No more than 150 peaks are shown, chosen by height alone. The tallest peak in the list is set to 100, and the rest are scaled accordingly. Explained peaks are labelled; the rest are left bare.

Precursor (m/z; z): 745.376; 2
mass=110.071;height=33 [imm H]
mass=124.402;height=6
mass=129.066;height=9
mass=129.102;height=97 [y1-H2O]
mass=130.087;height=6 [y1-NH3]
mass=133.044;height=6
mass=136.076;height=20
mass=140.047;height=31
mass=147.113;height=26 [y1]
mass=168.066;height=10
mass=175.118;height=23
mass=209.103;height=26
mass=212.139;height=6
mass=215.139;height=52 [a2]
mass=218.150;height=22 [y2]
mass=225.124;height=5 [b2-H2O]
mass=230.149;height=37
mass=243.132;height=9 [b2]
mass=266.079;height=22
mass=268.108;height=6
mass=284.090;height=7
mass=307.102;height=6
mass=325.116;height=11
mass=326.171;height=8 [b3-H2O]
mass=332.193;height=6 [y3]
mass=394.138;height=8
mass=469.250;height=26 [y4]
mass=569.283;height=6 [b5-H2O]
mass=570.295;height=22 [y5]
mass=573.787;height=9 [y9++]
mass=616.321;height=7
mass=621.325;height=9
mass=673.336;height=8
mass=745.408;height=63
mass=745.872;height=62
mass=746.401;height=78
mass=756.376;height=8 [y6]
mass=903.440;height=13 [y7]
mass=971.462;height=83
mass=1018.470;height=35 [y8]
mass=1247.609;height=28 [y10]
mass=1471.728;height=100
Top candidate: EITKDFWTHNAK
P(correct): 0.99
Other contenders: -
Modifications: none; Chemical formula: C68H100N18O20; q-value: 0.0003; Protein match: Actin-interacting protein 1 (NEMVEDRAFT_v1g164461, A7RZB4)

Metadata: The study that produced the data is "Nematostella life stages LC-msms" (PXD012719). Biological source: Nematostella vectensis. The proteins underwent trypsin digestion. Spectrometer: Q Exactive. Multiply charged fragments may be listed at their singly charged m/z, since the data were charge-deconvoluted.